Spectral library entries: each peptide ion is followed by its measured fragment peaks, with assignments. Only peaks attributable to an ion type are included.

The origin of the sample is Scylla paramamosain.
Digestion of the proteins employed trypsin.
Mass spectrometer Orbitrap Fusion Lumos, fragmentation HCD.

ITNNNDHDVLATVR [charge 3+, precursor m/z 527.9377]
110.071 = 1000 = imm H
112.087 = 162 = imm R-NH3
158.092 = 202 = y1-NH3
173.128 = 158 = int TV-CO
175.119 = 958 = y1
183.113 = 92 = int TV-H2O
187.144 = 303 = a2
197.129 = 124 = b2-H2O
198.087 = 89 = int TN-H2O
201.124 = 120 = int TV
215.139 = 184 = b2
216.098 = 182 = int TN
225.099 = 104 = int DH-CO
229.093 = 118 = int NN
253.093 = 246 = int DH
257.161 = 124 = y2-NH3
274.188 = 106 = y2
358.209 = 99 = y3-NH3
368.120 = 121 = int DHD
375.236 = 190 = y3
446.272 = 415 = y4
455.759 = 113 = y8++
559.356 = 489 = y5
658.424 = 655 = y6
773.452 = 727 = y7
910.511 = 363 = y8
1025.538 = 140 = y9
1139.577 = 91 = y10
ID confidence: confident, 99%

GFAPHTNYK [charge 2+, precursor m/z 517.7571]
110.071 = 419 = imm H
120.081 = 487 = imm F
129.102 = 281 = y1-H2O
130.086 = 129 = y1-NH3
136.076 = 235 = imm Y
141.102 = 50 = int AP-CO
147.113 = 128 = y1
169.097 = 34 = int AP
177.102 = 1000 = a2
205.097 = 371 = b2
207.124 = 78 = int PH-CO
216.098 = 107 = int TN
235.119 = 404 = int PH
239.114 = 105 = int HT
250.119 = 34 = int NY-CO
278.114 = 28 = int NY
292.166 = 23 = y2-H2O
306.156 = 29 = int APH
310.176 = 138 = y2
322.661 = 62 = y5-H2O++
331.667 = 110 = y5++
335.147 = 34 = int HTN-H2O
336.166 = 38 = int PHT
353.157 = 40 = int HTN
371.188 = 38 = y6-H2O++
379.160 = 30 = int TNY
380.193 = 87 = y6++
407.189 = 29 = y3-NH3
424.219 = 107 = y3
450.210 = 60 = int PHTN
507.254 = 32 = y4-H2O
508.240 = 24 = y4-NH3
525.267 = 238 = y4
613.272 = 52 = int PHTNY
644.316 = 93 = y5-H2O
662.326 = 138 = y5
759.380 = 110 = y6
ID confidence: confident, 99%

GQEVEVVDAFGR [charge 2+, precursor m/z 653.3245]
102.055 = 86 = imm E
112.087 = 66 = imm R-NH3
120.081 = 304 = imm F
158.092 = 148 = a2
169.061 = 458 = b2-NH3
175.119 = 414 = y1
186.087 = 822 = b2
201.123 = 224 = int EV-CO
211.107 = 85 = int EV-H2O
215.103 = 79 = int VD
215.114 = 107 = y2-NH3
229.118 = 244 = int EV
232.140 = 139 = y2
286.139 = 104 = int VDA
297.119 = 60 = b3-H2O
298.103 = 210 = b3-NH3
314.171 = 60 = int VVD
315.129 = 396 = b3
340.150 = 103 = int EVE-H2O
358.160 = 97 = int EVE
362.182 = 132 = y3-NH3
379.209 = 113 = y3
450.245 = 1000 = y4
565.272 = 252 = y5
664.341 = 430 = y6
763.409 = 542 = y7
874.437 = 157 = y8-H2O
892.450 = 775 = y8
991.518 = 489 = y9
1102.555 = 103 = y10-H2O
1120.562 = 336 = y10
ID confidence: confident, 99%

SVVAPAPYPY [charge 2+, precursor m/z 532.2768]
136.076 = 105 = imm Y
143.118 = 34 = int VA-CO
159.113 = 430 = a2
169.097 = 190 = b2-H2O
171.112 = 37 = int VA
182.081 = 26 = y1
187.108 = 324 = b2
199.144 = 19 = int VV
240.134 = 68 = int APA
261.123 = 142 = y2-H2O
266.150 = 111 = int PAP
268.166 = 61 = b3-H2O
279.134 = 1000 = y2
286.176 = 156 = b3
332.160 = 41 = int APY
337.187 = 34 = int APAP
339.202 = 31 = b4-H2O
357.213 = 46 = b4
358.176 = 25 = int PYP
429.213 = 112 = int PAPY
442.196 = 31 = y3
525.303 = 23 = b6
539.250 = 42 = y4
ID confidence: confident, 99%